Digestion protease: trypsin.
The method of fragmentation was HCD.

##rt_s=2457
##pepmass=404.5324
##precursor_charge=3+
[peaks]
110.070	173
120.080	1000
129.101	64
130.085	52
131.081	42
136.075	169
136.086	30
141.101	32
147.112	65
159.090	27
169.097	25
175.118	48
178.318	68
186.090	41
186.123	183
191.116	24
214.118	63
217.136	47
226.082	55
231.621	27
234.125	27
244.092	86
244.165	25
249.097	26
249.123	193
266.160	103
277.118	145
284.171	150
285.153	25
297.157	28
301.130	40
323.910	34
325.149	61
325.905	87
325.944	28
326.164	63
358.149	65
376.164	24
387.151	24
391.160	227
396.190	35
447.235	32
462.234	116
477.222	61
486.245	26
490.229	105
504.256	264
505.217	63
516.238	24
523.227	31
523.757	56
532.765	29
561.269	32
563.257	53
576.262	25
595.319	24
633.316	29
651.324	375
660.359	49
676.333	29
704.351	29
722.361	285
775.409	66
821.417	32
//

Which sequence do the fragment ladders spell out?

For precursor m/z 404.5324 and charge 3+: neutral mass 1210.575 Da.

y series, reading in from the C-terminus, initial value water plus a proton (19.018):
y1 147.112: +128.094 = K
y2 284.171: +137.059 = H
y3 447.235: +163.064 = Y
y4 504.256: +57.021 = G
y5 651.324: +147.068 = F
y6 722.361: +71.037 = A
Intact peptide (MH+) less the final y ion: 489.22 = an open gap

In the b series, reading runs from the N-terminus and begins at a proton (1.007):
b2 277.118: +276.111 = a gap that could be E + F
b3 391.160: +114.042 = N
b4 490.229: +99.069 = V
b5 561.269: +71.040 = A

Combined: [276.111]NVAFGYHK. These steps give only the mass of each gap.

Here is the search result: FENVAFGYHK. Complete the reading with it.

The gap of 276.111 is FE, calculated 276.111.
Whole peptide: calculated 1210.577 Da, measured 1210.575.

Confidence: almost certain
Fragment annotation: 120.08 imm. F, 651.32 y5, 722.36 y6, 504.26 y4, 391.16 b3, 249.12 a2, 186.12 int. NV-28, 110.07 imm. H, 136.08 imm. Y, 284.17 y2, 277.12 b2, 462.23 a4, 490.23 b4, 266.16 y2-18, 244.09 int. EN, 147.11 y1, 358.15 int. GYH, 129.10 y1-18, 214.12 int. NV, 505.22 int. FGYH, 326.16 y5^2+, 523.76 y9-18^2+, 226.08 int. EN-18, 130.09 y1-17, 301.13 int. YH, 447.24 y3, 561.27 b5, 532.77 y9^2+, 486.25 y4-18, 285.15 int. NVA